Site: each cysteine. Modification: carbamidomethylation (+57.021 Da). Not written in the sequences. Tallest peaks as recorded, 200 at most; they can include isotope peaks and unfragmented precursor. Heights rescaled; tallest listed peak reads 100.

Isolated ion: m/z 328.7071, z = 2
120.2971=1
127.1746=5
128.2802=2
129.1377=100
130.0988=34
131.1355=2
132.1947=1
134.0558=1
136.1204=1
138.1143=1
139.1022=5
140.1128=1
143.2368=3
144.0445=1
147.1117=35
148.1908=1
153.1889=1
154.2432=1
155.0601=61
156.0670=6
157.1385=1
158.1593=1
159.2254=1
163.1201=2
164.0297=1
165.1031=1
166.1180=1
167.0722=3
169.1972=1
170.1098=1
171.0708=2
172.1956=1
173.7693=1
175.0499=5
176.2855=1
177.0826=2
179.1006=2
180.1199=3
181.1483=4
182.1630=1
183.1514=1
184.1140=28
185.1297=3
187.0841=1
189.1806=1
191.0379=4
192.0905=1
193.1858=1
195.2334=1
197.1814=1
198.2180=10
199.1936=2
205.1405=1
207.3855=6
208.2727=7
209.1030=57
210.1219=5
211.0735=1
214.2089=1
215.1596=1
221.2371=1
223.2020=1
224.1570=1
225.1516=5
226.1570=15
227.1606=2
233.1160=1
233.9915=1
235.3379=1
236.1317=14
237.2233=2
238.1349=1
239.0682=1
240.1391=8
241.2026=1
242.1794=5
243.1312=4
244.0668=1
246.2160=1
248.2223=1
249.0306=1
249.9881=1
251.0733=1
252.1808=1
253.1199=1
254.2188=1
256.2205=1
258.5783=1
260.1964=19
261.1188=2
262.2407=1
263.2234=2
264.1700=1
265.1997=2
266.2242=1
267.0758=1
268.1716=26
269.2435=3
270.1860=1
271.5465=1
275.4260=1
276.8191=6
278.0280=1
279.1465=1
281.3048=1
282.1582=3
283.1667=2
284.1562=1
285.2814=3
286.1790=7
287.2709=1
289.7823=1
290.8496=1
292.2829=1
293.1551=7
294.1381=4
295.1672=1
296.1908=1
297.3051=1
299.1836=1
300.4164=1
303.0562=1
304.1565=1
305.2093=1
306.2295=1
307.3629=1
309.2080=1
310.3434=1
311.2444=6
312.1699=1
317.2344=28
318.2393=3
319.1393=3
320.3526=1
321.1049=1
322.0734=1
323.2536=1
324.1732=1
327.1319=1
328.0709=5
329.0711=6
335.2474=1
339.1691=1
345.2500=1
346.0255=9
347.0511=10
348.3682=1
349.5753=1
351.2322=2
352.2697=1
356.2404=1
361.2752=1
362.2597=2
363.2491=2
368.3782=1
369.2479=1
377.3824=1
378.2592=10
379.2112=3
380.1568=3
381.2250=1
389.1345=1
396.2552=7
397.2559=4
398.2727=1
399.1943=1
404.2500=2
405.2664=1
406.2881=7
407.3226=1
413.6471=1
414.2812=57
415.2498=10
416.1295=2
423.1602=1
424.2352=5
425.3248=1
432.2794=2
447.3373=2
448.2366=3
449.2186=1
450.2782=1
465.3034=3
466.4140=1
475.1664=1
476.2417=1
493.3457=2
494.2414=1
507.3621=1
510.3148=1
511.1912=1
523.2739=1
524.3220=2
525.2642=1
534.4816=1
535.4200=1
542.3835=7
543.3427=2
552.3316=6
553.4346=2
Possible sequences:
- KPGGGLK, 90%
Modified residues: none | Calculated monoisotopic mass: 655.4017 Da | Precursor mass error: -3.1 ppm | Intensity explained: 9% | Protein: Inter-alpha-trypsin inhibitor heavy chain H4 (ITIH4, Q3T052) | Protein positions: 637-643 | Taxon: Bos taurus | Observed mass: 655.400 Da
Assigned peaks:
147.1117,y1
260.1964,y2
226.1570,b2
379.2112,b5-18
227.1606,b2 M+1
283.1667,b3
510.3148,b6

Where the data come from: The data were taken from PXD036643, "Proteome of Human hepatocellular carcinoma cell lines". Taxonomy: Homo sapiens. enzyme=trypsin. Fragment spectra were generated by HCD and measured on Q Exactive HF.